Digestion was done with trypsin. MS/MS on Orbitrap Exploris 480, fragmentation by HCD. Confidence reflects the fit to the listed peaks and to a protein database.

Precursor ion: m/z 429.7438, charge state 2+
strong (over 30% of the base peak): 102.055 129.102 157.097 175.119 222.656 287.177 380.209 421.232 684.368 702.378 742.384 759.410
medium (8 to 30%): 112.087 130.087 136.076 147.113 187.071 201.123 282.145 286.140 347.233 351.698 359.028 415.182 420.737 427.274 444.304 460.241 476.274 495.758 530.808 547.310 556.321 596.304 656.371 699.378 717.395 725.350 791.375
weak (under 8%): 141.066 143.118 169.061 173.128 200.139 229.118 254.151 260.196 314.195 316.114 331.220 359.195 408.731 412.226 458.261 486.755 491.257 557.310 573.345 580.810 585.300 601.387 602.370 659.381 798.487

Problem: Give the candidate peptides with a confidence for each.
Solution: VGEEIRR (prob. 0.99)

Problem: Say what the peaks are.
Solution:
- y_1, 175.119
- y_2, 331.220
- y_3, 444.304
- y_4, 573.345
- y_4 2+, 287.177
- y_5 2+, 351.698
- y_6, 759.410
- y_6 2+, 380.209
- b_2, 157.097
- b_3, 286.140
- b_4, 415.182
- b_6, 684.368
- y_2-NH3, 314.195
- y_3-NH3, 427.274
- y_4-NH3, 556.321
- y_6-NH3, 742.384
- a_2, 129.102
- a_6, 656.371
- precursor-H2O 2+, 420.737
- precursor-NH3 2+, 421.232
- int. GE-H2O, 169.061
- int. GE, 187.071
- int. GEE, 316.114
- imm(E), 102.055
- imm(R-NH3), 112.087

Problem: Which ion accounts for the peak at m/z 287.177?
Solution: Assignment for m/z 287.177: y_4 2+, i.e. the last 4 residues (EIRR), charge 2+.

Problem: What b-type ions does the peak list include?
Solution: b2, b3, b4 and b6.